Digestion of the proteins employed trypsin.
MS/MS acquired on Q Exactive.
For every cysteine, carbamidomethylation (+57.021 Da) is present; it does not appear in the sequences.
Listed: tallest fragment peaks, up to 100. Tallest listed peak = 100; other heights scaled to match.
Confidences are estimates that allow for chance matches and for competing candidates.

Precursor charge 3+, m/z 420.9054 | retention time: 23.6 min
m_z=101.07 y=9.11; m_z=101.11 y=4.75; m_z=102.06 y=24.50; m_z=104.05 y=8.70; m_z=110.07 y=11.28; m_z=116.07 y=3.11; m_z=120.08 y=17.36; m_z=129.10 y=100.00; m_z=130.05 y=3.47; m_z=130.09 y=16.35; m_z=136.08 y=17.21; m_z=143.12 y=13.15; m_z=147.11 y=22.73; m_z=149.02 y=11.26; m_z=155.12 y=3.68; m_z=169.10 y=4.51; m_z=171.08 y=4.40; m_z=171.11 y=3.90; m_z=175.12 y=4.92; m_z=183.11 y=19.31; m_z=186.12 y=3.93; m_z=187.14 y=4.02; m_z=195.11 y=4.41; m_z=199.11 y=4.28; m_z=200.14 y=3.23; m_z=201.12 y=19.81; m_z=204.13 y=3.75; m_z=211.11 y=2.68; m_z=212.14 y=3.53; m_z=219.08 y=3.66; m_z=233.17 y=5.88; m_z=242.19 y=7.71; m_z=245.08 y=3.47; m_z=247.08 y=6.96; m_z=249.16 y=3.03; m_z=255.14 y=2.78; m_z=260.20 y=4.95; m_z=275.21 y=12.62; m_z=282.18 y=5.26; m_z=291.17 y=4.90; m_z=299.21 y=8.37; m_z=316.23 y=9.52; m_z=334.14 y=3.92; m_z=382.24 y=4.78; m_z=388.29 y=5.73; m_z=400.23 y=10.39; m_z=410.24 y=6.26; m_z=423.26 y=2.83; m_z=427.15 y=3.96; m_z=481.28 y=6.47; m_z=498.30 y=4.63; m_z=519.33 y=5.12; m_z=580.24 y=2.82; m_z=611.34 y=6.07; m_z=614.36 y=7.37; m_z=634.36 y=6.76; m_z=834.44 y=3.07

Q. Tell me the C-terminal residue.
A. Lysine, i.e. K.

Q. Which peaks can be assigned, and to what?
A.
| m/z | ion |
|---|---|
| 101.07 | immonium Q |
| 101.11 | a1 |
| 102.06 | immonium E |
| 104.05 | immonium M |
| 129.10 | y1-H2O |
| 130.09 | y1-NH3 |
| 147.11 | y1 |
| 169.10 | b2-NH3 |
| 186.12 | b2 |
| 275.21 | y2 |
| 282.18 | b3-NH3 |
| 299.21 | b3 |
| 388.29 | y3 |
| 410.24 | b4-NH3 |
| 481.28 | b5-NH3 |
| 498.30 | b5 |
| 519.33 | y4 |
| 634.36 | y5 |
| 834.44 | y7 |

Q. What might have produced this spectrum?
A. KGIQAEDMLKK 0.99

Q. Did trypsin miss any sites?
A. 2; cleavage was missed after K1 and K10.

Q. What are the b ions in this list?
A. b2, b3 and b5.

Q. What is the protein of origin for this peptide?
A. Guanylate binding protein 1 (GBP1, F7D8W6), residues 451 to 461.

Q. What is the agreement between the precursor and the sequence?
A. Theoretical m/z = 420.9042, thus error = +2.9 ppm.